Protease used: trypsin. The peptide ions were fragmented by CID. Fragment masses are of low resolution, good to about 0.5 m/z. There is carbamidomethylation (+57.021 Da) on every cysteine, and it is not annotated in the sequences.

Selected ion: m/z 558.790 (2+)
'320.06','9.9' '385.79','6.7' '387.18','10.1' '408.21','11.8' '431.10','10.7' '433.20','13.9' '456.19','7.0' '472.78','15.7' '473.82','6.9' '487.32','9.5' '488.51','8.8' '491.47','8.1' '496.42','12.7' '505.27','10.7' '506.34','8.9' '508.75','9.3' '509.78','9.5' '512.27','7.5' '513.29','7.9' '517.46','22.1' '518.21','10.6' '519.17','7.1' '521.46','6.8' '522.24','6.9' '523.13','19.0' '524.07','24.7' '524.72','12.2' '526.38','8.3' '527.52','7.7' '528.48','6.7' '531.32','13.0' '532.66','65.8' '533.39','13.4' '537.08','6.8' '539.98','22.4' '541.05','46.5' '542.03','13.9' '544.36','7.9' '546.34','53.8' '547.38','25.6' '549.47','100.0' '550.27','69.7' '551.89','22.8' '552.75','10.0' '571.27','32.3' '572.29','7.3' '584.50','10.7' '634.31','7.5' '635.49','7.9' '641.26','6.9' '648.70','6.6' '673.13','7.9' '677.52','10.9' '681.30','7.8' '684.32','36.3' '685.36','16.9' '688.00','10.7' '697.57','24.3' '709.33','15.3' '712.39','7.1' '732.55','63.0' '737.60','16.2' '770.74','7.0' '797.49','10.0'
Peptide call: GDFIIYFNK
Match confidence: confident, 99%
Intensity explained: 32%; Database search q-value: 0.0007
Annotation:
b3 320.06
y3 408.21
b4 433.20
y7²⁺ 472.78
b5 546.34
b5 M+1 547.38
precursor-H2O²⁺ 549.47
y4 571.27
y4 M+1 572.29
a6 681.30
y5 684.32
y5 M+1 685.36
b6 709.33
y6 797.49